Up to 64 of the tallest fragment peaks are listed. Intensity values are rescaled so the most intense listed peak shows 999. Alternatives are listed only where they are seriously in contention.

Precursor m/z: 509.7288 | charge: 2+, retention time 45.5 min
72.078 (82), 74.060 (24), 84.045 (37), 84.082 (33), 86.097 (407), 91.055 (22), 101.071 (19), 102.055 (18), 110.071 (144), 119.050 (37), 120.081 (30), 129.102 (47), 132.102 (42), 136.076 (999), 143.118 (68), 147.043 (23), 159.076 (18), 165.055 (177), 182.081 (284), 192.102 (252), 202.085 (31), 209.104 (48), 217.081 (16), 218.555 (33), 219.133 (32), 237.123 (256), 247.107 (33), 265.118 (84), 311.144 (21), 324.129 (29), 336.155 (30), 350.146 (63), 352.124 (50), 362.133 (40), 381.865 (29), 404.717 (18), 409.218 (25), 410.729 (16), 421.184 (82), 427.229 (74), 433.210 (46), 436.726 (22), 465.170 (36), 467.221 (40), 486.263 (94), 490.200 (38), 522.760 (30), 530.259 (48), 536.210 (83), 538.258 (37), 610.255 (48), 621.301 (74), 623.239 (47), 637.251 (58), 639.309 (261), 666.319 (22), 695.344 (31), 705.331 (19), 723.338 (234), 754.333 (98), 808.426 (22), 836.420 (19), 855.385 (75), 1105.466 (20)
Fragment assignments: y1 (132.10); y2 (219.13); y4 (427.23); y6 (639.31); y7 (754.33); y8 (855.39); b2 (265.12); y4-H2O (409.22); y6-H2O (621.30); b2-H2O (247.11); b3-H2O (362.13); a2 (237.12); AS internal (159.08); HA internal (209.10); TD internal (217.08); DHA internal (324.13); PDH internal (350.15); PDHA internal (421.18); DPDH internal (465.17); Imm-T (74.06); Imm-L/I (86.10); Imm-H (110.07); Imm-Y (136.08)
Match: YTDPDHASL
Confidence in the match: near certain, 99%
Also possible: -
Modified residues: none
Formula: C44H63N11O17
Calculated monoisotopic mass: 1017.4403 Da
Share of listed intensity explained: 56%
Backbone bonds with an ion: 6 of 8
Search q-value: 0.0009
Source protein: Presequence protease, mitochondrial (PITRM1, Q5JRX3)
Neutral mass: 1017.443 Da

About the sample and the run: Sample from Homo sapiens. Experimental condition: extract: MHC class I immunoprecipitated peptides. Peptides analyzed as is, no protease digest. Acquisition instrument: orbitrap.